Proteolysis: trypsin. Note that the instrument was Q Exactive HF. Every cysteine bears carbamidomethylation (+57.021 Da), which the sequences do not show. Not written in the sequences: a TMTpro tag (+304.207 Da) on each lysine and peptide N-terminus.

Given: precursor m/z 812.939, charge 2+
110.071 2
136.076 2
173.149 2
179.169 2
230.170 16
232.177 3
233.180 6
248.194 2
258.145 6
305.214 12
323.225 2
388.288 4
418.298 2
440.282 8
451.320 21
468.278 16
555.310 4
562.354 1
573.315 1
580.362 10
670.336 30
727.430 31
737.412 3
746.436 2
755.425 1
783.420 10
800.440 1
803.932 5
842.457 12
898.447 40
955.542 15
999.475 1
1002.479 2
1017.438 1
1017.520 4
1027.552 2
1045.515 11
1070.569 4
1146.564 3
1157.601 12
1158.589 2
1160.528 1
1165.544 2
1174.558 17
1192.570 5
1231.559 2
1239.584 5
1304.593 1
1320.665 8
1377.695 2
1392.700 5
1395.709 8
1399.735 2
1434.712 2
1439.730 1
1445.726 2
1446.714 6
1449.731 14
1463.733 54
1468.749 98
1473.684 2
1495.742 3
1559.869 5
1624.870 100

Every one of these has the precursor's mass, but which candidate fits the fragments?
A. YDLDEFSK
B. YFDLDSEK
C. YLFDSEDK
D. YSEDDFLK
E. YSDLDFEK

E, which is YSDLDFEK. Totals of matched b and y ions: 4 for A, 6 for B, 4 for C, 6 for D and 14 for E.

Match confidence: very high, 99%
Peak annotations: 136.076 -> imm Y | 305.214 -> tag ion | 440.282 -> a1+ | 451.320 -> y1+ | 468.278 -> b1+ | 555.310 -> b2+ | 562.354 -> y2-H2O+ | 580.362 -> y2+ | 670.336 -> b3+ | 727.430 -> y3+ | 755.425 -> a4+ | 783.420 -> b4+ | 803.932 -> parent-H2O++ | 842.457 -> y4+ | 898.447 -> b5+ | 955.542 -> y5+ | 1017.520 -> a6+ | 1045.515 -> b6+ | 1070.569 -> y6+ | 1146.564 -> a7+ | 1157.601 -> y7+ | 1174.558 -> b7+ | 1624.870 -> parent+